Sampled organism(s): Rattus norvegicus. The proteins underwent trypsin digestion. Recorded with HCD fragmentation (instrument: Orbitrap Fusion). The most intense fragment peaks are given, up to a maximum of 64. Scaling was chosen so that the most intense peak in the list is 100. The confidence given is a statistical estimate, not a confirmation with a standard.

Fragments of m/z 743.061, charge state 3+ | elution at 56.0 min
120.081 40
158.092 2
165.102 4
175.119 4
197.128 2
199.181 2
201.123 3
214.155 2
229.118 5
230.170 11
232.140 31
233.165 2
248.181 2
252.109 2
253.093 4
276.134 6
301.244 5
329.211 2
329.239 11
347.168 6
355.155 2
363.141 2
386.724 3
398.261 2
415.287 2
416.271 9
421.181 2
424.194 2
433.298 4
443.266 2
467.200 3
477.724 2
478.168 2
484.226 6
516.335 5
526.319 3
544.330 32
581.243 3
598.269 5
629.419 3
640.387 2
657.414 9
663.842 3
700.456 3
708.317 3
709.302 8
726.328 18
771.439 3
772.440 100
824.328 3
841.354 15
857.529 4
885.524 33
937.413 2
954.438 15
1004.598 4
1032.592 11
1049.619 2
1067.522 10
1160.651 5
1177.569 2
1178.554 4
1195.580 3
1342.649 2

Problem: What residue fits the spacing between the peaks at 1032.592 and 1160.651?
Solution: The step is 128.059; glutamine (Q) has residue mass 128.059 and matches it.

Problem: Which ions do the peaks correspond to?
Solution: 175.119: y1+ +R; 232.140: y2+ +G; 347.168: y3+ +D; 484.226: y4+ +H; 598.269: y5+ +N; 726.328: y6+ +Q; 841.354: y7+ +D; 421.181: y7++; 954.438: y8+ +L; 477.724: y8++; 1067.522: y9+ +L; 1195.580: y10+ +Q; 1342.649: y11+ +F; 329.239: b1+ +(+229.16)-V; 416.271: b2+ +S; 544.330: b3+ +Q; 657.414: b4+ +L; 772.440: b5+ +D; 885.524: b6+ +L; 1032.592: b7+ +F; 1160.651: b8+ +Q; 158.092: y1-NH3+; 467.200: y4-NH3+; 581.243: y5-NH3+; 708.317: y6-H2O+; 709.302: y6-NH3+; 355.155: y6-NH3++; 824.328: y7-NH3+; 937.413: y8-NH3+; 1177.569: y10-H2O+; 1178.554: y10-NH3+; 398.261: b2-H2O+; 526.319: b3-H2O+; 640.387: b4-NH3+; 301.244: a1+; 516.335: a3+; 629.419: a4+; 857.529: a6+; 1004.598: a7+; 201.123: internal LD-CO; 229.118: internal LD; 252.109: internal NH; 253.093: internal HD; 276.134: internal FQ; 120.081: imm. F; 230.170: cleaved tag

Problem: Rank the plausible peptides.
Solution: {"(+229.16)-VSQLDLFQLLDQNHDGR": "99%"}

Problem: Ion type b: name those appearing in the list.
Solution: b1, b2, b3, b4, b5, b6, b7 and b8.

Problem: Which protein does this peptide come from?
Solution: Transmembrane prolyl 4-hydroxylase (P4htm, A6I372), residues 189 to 205.

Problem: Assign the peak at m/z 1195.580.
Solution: The ion y10+ accounts for m/z 1195.580: the last 10 residues (QLLDQNHDGR), charge 1+.

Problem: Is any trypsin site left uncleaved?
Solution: Missed cleavages: none.